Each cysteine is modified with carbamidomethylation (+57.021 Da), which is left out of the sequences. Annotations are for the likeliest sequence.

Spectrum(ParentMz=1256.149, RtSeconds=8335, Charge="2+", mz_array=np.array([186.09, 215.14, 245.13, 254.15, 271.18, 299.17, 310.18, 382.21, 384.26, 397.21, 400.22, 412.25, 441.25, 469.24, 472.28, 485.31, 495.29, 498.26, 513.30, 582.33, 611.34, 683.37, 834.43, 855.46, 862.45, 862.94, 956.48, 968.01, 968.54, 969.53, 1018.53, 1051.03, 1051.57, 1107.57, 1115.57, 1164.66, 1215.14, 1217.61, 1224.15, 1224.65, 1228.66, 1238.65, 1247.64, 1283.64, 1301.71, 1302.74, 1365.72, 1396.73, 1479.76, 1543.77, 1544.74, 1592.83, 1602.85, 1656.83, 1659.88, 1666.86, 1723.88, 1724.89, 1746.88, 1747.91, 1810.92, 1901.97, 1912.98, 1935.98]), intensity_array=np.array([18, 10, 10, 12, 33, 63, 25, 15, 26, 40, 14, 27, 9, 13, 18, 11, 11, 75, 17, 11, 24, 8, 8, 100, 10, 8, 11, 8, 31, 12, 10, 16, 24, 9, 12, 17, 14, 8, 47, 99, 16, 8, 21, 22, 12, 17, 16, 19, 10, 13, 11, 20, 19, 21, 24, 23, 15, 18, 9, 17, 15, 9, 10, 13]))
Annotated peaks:
ion	m/z
y2	310.18
y3	397.21
y4	498.26
y5	611.34
y7	855.46
y8	968.54
y9	1115.57
y10	1228.66
y11	1365.72
y14	1666.86
y15	1723.88
y15^2+	862.45
y16	1810.92
y17^2+	956.48
b3	186.09
b4	299.17
b5	412.25
b6	513.30
b14	1283.64
b15	1396.73
b16	1543.77
b17	1656.83
y9-CH4SO	1051.57
y10-CH4SO	1164.66
y11-CH4SO	1301.71
y15-CH4SO	1659.88
b6-H2O	495.29
b7-H2O	582.33
b8-H2O	683.37
b16-CH4SO	1479.76
a4	271.18
a5	384.26
a6	485.31
precursor-CH4SO^2+	1224.15
precursor-NH3^2+	1247.64
int. LT	215.14
int. PF	245.13
precursor-CH4SO^2+ isotope	1224.65
y15 isotope	1724.89
Hits:
* GGALLTSTSGPGFHLM[Oxidation]LPFITSYK, probability 99%
Calculated mass: 2510.2879 Da
Bonds covered: 17 of 23
Organism: Homo sapiens
Measured neutral mass: 2510.283 Da
Residues the ladder does not order: G1-A3, P11-F13, P18-F19, Y23-K24

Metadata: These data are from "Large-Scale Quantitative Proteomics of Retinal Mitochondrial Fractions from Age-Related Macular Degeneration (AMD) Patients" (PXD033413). The sample was sourced from Homo sapiens. Conditions of this sample: material: retinal pigment epithelium, organelle-enriched fraction; clinical group: early AMD (Minnesota Grading System stage 2). Proteolytic enzyme: trypsin. Acquisition instrument: Orbitrap Fusion Lumos.